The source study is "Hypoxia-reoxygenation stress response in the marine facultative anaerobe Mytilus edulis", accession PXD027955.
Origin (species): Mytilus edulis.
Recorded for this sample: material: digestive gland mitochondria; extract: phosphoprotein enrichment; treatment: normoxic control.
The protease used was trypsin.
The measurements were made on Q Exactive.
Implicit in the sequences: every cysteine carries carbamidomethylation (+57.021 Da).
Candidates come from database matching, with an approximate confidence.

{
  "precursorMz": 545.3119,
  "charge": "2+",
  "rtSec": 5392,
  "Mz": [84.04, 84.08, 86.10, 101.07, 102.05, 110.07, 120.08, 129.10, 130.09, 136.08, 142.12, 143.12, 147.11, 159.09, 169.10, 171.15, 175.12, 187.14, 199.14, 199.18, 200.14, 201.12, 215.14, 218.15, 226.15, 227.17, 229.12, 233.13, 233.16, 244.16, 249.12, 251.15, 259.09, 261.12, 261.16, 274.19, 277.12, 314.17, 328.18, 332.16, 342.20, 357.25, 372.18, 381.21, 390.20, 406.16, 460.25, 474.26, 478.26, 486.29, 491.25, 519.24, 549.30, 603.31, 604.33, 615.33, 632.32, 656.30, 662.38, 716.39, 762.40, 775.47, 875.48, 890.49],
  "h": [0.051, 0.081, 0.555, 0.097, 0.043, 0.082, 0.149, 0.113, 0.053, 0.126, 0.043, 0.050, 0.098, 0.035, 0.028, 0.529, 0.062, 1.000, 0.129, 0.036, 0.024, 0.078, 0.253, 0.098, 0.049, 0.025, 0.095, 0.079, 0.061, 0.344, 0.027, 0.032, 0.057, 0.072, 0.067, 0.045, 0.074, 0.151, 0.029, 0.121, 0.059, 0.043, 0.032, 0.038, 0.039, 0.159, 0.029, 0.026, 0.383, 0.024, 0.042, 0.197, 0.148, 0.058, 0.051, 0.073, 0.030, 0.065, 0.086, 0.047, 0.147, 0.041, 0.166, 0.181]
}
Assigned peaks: 147.11 (y1) | 244.16 (y2) | 357.25 (y3) | 486.29 (y4) | 615.33 (y5) | 762.40 (y6) | 875.48 (y7) | 215.14 (b2) | 604.33 (b5) | 129.10 (y1-18) | 130.09 (y1-17) | 226.15 (y2-18) | 187.14 (a2) | 199.18 (int. II-28) | 227.17 (int. II) | 233.16 (int. IF-28) | 249.12 (int. FE-28) | 259.09 (int. EE) | 261.16 (int. IF) | 277.12 (int. FE) | 372.18 (int. EEI) | 390.20 (int. IFE) | 406.16 (int. FEE) | 519.24 (int. IFEE) | 84.04 (immonium E-18) | 84.08 (immonium K-17) | 86.10 (immonium L/I) | 102.05 (immonium E) | 120.08 (immonium F)
ID: TIIFEEIPK
P(correct): 0.50
Could also be: TLIFEEIPK, 0.50
The sequence fits with Ile and with Leu.
Probable co-eluting peptide: VVDLLAPYAK (2+), giving 199.14 (b2) | 218.15 (y2) | 314.17 (b3) | 381.21 (y3) | 478.26 (y4) | 549.30 (y5) | 662.38 (y6) | 775.47 (y7) | 890.49 (y8)